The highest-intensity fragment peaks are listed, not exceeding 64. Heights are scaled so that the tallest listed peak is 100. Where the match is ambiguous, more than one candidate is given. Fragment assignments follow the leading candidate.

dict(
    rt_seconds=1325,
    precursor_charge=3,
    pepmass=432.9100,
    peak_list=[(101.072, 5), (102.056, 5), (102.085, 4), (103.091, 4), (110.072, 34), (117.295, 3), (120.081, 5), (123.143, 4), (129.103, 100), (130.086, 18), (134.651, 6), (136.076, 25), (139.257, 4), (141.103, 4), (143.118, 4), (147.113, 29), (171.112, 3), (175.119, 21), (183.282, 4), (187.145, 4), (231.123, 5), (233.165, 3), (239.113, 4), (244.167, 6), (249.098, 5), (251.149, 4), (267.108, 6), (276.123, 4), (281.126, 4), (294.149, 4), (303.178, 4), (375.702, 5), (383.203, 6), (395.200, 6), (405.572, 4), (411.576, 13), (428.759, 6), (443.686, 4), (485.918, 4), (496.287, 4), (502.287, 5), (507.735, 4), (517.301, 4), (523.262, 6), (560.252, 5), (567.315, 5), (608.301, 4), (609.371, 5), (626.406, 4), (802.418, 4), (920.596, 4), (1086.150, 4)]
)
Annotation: y1 147.113, y2 294.149, y4 560.252, b3 383.203, b4 496.287, b5 609.371, b8²⁺ 502.287, y1-H2O 129.103, y1-NH3 130.086, b7-H2O²⁺ 428.759, precursor-CH4SO³⁺ 411.576, internal KHE 395.200, imm(E) 102.056, imm(H) 110.072
Sequences that fit:
  RPEILKHEM(ox)K (99%)
PTMs: oxidation on M9 | Molecular formula: C56H97N17O16S | Error: +4.8 ppm | Protein: AP-1 complex subunit beta-1 (AP1B1, Q10567) | Organism: Homo sapiens | Measured neutral mass: 1295.708 Da

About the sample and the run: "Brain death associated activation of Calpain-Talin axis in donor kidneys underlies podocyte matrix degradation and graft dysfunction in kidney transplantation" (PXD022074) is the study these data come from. The origin of the sample is Homo sapiens. Recorded for this sample: run type: fraction series; material: kidney cortex biopsy, pooled; fraction: gel slice 08. The protein sample was treated with trypsin for digestion. Instrument = Q Exactive HF.